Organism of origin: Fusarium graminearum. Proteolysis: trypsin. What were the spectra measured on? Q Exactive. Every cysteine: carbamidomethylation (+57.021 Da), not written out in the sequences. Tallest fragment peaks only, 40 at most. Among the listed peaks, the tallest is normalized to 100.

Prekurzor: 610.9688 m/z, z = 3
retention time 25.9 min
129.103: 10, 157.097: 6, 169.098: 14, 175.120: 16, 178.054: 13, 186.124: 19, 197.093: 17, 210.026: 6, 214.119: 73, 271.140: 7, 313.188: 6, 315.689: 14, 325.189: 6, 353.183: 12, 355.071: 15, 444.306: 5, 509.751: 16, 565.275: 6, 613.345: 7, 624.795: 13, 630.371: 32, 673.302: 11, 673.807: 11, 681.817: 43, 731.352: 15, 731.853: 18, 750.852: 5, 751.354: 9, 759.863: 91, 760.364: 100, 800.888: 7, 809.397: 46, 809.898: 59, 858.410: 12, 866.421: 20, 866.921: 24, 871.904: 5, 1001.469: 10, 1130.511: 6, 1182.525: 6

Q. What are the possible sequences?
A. VNVGVNTEGSEDGELRR
Probability: 99%

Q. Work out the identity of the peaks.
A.
129.10  int VG-CO
157.10  int VG
175.12  y1+
186.12  a2+
197.09  b2-NH3+
214.12  b2+
271.14  int NVG
313.19  b3+
315.69  y5++
353.18  b4-NH3+
444.31  y3+
509.75  y9++
613.35  y5-NH3+
624.80  y11++
630.37  y5+
673.30  y12-NH3++
673.81  y12-NH3++ M+1
681.82  y12++
731.35  y13++
731.85  y13++ M+1
750.85  y14-H2O++
751.35  y14-NH3++
759.86  y14++
760.36  y14++ M+1
800.89  y15-NH3++
809.40  y15++
809.90  y15++ M+1
866.42  y16++
866.92  y16++ M+1
1001.47  y9-NH3+
1130.51  y10-NH3+